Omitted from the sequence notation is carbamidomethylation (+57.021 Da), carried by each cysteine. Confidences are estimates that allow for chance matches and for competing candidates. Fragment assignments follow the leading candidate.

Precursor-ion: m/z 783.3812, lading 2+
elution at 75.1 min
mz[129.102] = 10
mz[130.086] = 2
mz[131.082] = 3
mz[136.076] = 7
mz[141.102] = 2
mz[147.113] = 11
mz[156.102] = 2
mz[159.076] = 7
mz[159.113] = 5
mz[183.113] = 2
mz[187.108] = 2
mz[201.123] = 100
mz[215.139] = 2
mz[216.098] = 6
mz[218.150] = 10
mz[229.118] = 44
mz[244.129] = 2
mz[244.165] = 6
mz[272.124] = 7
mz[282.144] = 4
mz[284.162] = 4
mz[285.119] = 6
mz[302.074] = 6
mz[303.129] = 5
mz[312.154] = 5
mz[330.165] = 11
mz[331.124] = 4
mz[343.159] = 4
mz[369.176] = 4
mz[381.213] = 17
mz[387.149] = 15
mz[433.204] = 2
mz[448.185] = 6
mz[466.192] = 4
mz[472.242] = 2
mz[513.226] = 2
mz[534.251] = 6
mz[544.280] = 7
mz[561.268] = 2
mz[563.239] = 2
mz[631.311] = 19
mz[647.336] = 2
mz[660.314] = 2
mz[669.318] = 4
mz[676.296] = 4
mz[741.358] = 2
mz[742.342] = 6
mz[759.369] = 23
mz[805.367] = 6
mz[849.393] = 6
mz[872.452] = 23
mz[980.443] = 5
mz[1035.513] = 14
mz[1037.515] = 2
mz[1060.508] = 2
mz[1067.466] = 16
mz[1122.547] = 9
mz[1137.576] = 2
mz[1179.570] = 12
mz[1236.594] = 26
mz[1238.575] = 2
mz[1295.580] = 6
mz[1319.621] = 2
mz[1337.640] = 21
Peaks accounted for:
ion	m/z
y1	147.113
y2	218.150
y3	381.213
y4	544.280
y5	631.311
y6	759.369
y7	872.452
y8	1035.513
y9	1122.547
y10	1179.570
y11	1236.594
y12	1337.640
y12(2+)	669.318
b2	229.118
b3	330.165
y1-H2O	129.102
y1-NH3	130.086
y6-H2O	741.358
y6-NH3	742.342
y12-H2O	1319.621
y12-H2O(2+)	660.314
b3-H2O	312.154
b4-H2O	369.176
b6-H2O	513.226
b7-H2O	676.296
a2	201.123
int(TG-CO)	131.082
int(TG)	159.076
int(IT)	215.139
int(QS)	216.098
int(TGGS)	303.129
immonium Y	136.076
Best candidate: DITGGSYIQSYYAK
ID confidence: very strong
Alternative assignments: -
Molecular formula: C71H104N16O24
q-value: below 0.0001
Observed mass: 1564.748 Da

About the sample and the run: The sample under study is from Arabidopsis thaliana. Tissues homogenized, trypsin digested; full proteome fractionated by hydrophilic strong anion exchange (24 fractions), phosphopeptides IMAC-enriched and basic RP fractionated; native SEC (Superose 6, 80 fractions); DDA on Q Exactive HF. Sample details: strain: Columbia-0; genotype: wild type. Protein cleavage by trypsin. Spectra from Q Exactive HF, fragmentation method HCD.